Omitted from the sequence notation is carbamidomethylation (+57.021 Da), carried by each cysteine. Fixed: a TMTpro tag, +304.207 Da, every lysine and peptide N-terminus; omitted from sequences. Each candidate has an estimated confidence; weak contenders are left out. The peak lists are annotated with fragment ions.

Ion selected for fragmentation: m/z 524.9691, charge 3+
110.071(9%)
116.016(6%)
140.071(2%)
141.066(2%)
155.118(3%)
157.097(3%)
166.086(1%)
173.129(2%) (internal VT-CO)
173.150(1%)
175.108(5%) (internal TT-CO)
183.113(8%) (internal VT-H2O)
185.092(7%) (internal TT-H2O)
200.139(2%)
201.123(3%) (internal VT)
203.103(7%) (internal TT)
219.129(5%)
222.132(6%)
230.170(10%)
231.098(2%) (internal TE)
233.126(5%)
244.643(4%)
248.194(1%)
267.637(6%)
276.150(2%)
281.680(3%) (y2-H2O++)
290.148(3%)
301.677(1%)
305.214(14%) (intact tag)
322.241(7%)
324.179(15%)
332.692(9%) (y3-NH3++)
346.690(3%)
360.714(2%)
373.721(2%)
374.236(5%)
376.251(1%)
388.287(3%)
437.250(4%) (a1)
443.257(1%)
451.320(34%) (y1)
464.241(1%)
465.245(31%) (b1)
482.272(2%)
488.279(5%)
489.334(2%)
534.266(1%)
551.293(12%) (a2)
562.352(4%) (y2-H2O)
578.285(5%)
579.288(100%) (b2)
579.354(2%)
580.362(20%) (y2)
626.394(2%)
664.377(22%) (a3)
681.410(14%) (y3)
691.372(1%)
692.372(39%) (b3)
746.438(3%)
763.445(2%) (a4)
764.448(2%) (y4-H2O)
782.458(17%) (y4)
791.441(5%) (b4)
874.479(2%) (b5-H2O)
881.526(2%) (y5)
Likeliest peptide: CNIVTTEK
ID confidence: very high
Modified residues: only the fixed ones
Precursor error: +1.0 ppm
Cleavages seen: 7 of 7
From protein: Titin (TTN, Q8WZ42)
Taxon: Homo sapiens
Neutral mass: 1571.885 Da
Order not fixed by the main ion series: none

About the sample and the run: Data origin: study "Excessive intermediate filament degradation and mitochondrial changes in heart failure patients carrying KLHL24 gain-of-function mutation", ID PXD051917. The sample was obtained from Homo sapiens. Digestion: trypsin. The instrument was Orbitrap Exploris 480, and the fragmentation method was HCD.